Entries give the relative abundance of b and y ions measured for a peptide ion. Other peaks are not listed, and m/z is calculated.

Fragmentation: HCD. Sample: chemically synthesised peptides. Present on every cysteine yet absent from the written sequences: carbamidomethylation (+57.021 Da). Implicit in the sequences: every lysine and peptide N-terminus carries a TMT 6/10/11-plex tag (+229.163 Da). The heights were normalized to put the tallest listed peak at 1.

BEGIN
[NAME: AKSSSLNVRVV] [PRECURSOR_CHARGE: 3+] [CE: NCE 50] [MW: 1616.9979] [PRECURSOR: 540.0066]
460.284=1.000(b5²⁺)  573.848=0.640(b7²⁺)
516.826=0.370(b6²⁺)  416.768=0.360(b4²⁺)
301.207=0.310(b1)  373.256=0.280(y3)
217.155=0.140(y2)  329.736=0.100(b2²⁺)
472.324=0.100(y4)  960.547=0.090(y9)
586.367=0.080(y5)  623.382=0.080(b8²⁺)
118.086=0.070(y1)  786.483=0.060(y7)
873.515=0.060(y8)  699.451=0.050(y6)
919.561=0.040(b5)  659.406=0.030(y10²⁺)
832.529=0.020(b4)  1146.688=0.020(b7)
END

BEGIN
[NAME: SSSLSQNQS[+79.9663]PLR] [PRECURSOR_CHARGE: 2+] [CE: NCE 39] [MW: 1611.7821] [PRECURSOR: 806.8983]
385.256=1.000(y3)  175.119=0.980(y1)
491.266=0.610(b3)  604.350=0.510(b4)
691.382=0.400(b5)  317.202=0.390(b1)
404.234=0.290(b2)  933.484=0.250(b7)
819.441=0.220(b6)  1061.542=0.110(b8)
288.203=0.080(y2)
END

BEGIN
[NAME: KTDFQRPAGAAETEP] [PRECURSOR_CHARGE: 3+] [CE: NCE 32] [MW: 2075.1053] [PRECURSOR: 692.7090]
981.028=1.000(b14²⁺)  116.071=0.800(y1)
865.983=0.513(b12²⁺)  916.507=0.363(b13²⁺)
402.255=0.250(b3²⁺)  801.462=0.100(b11²⁺)
803.503=0.088(b3)  765.943=0.075(b10²⁺)
617.869=0.050(b6²⁺)  1273.617=0.038(y12)
245.113=0.025(y2)  587.428=0.025(b1)
730.425=0.025(b9²⁺)  346.161=0.013(y3)
END

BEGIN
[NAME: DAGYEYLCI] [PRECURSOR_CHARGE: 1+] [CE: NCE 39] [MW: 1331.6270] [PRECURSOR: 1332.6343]
765.362=1.000(b5)  345.197=0.670(b1)
473.256=0.660(b3)  636.319=0.650(b4)
416.234=0.300(b2)  928.425=0.260(b6)
292.133=0.080(y2)  1041.509=0.060(b7)
END

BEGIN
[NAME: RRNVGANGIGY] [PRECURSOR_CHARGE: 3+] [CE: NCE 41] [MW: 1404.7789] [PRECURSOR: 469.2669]
182.081=1.000(y1)  499.296=0.900(b7²⁺)
527.807=0.740(b8²⁺)  239.103=0.390(y2)
442.275=0.140(b6²⁺)  406.756=0.100(b5²⁺)
328.711=0.060(b3²⁺)  386.271=0.060(b1)
1054.607=0.060(b8)  271.690=0.040(b2²⁺)
584.349=0.030(b9²⁺)  378.246=0.020(b4²⁺)
612.860=0.020(b10²⁺)  812.505=0.020(b5)
END

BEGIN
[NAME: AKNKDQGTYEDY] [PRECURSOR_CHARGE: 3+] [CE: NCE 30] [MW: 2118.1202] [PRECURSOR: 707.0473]
622.900=1.000(b5²⁺)  912.017=0.281(b10²⁺)
182.081=0.219(y1)  297.108=0.219(y2)
686.929=0.219(b6²⁺)  969.530=0.219(b11²⁺)
765.964=0.187(b8²⁺)  847.496=0.156(b9²⁺)
715.440=0.125(b7²⁺)  875.342=0.094(y7)
589.214=0.062(y4)
END

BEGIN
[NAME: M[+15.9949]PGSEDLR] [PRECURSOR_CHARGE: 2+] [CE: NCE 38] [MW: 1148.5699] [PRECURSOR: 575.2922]
288.203=1.000(y2)  175.119=0.100(y1)
377.206=0.089(b1)  773.379=0.078(y7)
862.381=0.056(b6)  403.230=0.022(y3)
END

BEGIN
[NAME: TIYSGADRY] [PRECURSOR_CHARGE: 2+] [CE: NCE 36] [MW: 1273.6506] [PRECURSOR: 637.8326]
338.182=1.000(y2)  937.483=0.980(b7)
331.218=0.670(b1)  444.302=0.630(b2)
751.419=0.590(b5)  607.365=0.520(b3)
547.296=0.480(b8²⁺)  831.363=0.480(y7)
944.447=0.470(y8)  668.300=0.400(y6)
822.456=0.380(b6)  694.397=0.310(b4)
581.268=0.120(y5)  182.081=0.100(y1)
524.246=0.030(y4)  453.209=0.020(y3)
END

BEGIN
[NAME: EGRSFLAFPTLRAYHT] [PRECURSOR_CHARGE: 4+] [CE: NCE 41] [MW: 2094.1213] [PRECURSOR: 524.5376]
495.782=1.000(b7²⁺)  535.642=1.000(b12³⁺)
569.316=0.760(b8²⁺)  613.675=0.470(b14³⁺)
559.321=0.460(b13³⁺)  460.264=0.390(b6²⁺)
120.066=0.310(y1)  286.671=0.240(b3²⁺)
668.367=0.230(b10²⁺)  403.722=0.200(b5²⁺)
257.124=0.150(y2)  659.367=0.140(b4)
958.510=0.140(y8)  724.909=0.130(b11²⁺)
330.187=0.120(b4²⁺)  479.759=0.110(y8²⁺)
359.213=0.090(b1)  760.410=0.080(y6)
990.557=0.070(b7)  861.458=0.060(y7)
416.234=0.040(b2)  919.520=0.040(b6)
617.843=0.030(b9²⁺)  762.404=0.030(y13²⁺)
806.436=0.030(b5)  430.572=0.020(y11³⁺)
553.293=0.020(y9²⁺)
END